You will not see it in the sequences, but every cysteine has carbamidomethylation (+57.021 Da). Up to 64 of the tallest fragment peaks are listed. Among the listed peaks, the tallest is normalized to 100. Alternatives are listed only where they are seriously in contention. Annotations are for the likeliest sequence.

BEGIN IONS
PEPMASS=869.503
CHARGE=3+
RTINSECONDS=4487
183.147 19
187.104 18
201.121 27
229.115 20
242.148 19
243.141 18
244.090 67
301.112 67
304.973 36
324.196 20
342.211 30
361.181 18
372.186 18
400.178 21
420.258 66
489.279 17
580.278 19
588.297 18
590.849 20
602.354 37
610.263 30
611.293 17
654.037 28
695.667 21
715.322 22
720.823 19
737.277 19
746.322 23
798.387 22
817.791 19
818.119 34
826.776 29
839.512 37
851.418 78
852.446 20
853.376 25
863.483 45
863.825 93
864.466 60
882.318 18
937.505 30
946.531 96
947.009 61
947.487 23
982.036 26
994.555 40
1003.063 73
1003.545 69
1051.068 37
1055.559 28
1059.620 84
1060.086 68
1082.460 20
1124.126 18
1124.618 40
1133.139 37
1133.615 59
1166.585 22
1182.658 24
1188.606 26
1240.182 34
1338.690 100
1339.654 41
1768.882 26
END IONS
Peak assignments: 839.512 is y_8+ | 420.258 is y_8++ | 590.849 is y_11++ +IID | 946.531 is y_18++ | 1003.063 is y_19++ +I | 1059.620 is y_20++ +I | 1133.139 is y_21++ +F | 1182.658 is y_22++ +V | 243.141 is b_2+ +KN | 342.211 is b_3+ +V | 489.279 is b_4+ +F | 602.354 is b_5+ +I | 937.505 is y_9-NH3+ | 994.555 is y_19-NH3++ | 1124.126 is y_21-H2O++ | 1124.618 is y_21-NH3++ | 324.196 is b_3-H2O+ | 863.483 is precursor-H2O+++ | 863.825 is precursor-NH3+++ | 242.148 is internal IGA | 244.090 is internal DGA
Possible sequences:
1. KNVFIIGATNRPDIIDGAILRPGR: 0.90
Elemental formula: C116H196N36O32
Share of listed intensity explained: 39%
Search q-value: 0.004

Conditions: Cleaved with trypsin. The instrument was Q Exactive HF-X, and the fragmentation method was HCD.